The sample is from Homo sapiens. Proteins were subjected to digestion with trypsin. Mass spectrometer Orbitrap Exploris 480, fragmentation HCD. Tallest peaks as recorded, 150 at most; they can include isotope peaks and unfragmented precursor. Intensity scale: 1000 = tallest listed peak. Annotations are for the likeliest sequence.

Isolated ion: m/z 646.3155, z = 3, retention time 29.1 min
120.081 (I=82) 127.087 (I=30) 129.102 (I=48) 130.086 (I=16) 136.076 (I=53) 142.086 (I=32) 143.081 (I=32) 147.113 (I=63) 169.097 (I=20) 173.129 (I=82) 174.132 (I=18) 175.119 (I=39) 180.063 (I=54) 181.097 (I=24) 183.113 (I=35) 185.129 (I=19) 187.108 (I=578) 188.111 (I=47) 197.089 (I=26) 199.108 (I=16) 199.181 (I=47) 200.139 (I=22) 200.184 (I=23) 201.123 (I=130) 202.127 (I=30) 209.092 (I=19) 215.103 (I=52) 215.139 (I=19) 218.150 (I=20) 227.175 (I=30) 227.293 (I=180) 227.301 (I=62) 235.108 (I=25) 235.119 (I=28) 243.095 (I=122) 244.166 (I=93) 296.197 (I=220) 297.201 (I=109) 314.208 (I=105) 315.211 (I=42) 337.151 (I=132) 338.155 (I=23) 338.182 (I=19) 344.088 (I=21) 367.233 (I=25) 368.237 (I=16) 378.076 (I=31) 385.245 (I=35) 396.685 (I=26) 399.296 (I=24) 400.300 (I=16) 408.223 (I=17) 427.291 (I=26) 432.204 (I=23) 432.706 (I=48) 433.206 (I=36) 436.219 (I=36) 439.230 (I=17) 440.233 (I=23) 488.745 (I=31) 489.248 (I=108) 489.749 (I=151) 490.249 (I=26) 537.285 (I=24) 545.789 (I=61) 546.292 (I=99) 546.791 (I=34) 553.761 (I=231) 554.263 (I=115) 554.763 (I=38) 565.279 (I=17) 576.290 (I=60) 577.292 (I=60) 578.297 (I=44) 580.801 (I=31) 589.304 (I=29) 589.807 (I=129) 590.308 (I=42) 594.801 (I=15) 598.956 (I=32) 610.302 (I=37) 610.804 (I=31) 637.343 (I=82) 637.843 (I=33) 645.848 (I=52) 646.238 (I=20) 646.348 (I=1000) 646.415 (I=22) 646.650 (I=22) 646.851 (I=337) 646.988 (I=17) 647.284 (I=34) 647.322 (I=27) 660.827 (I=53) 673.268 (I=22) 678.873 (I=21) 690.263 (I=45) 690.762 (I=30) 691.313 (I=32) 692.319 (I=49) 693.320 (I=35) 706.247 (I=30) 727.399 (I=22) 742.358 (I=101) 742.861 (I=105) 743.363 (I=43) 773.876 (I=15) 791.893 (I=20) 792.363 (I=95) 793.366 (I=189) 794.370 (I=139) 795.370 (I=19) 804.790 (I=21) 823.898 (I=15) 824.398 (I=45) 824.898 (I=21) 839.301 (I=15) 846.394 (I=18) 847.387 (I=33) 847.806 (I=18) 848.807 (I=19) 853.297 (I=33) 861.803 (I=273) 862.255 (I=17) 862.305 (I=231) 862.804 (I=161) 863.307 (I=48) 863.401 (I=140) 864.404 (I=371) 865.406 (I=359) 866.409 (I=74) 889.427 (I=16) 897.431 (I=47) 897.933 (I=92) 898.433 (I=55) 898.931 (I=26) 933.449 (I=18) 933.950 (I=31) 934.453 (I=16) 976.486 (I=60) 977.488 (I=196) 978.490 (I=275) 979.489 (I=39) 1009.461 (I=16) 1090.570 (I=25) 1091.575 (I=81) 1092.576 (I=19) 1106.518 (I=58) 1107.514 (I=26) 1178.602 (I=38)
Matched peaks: y1-H2O at 129.102; y1-NH3 at 130.086; immonium Y at 136.076; y1 at 147.113; a2 at 199.108; b2-H2O at 209.092; b3-H2O at 337.151; b3-H2O 13C at 338.155; b4-H2O at 436.219; y9^2+ at 553.761; y9^2+ 13C at 554.263; y9^2+ 13C2 at 554.763; y10^2+ at 610.302; y10^2+ 13C at 610.804; y11^2+ at 660.827; y12^2+ at 742.358; y12^2+ 13C at 742.861; y12^2+ 13C2 at 743.363; y13^2+ at 791.893; y8 at 1009.461; y9 at 1106.518; y9 13C at 1107.514
Proposed sequence: EPQVYTLPPSREEM[+31.9898]TK
Confidence: 0.35
Could also be: none of these, 0.65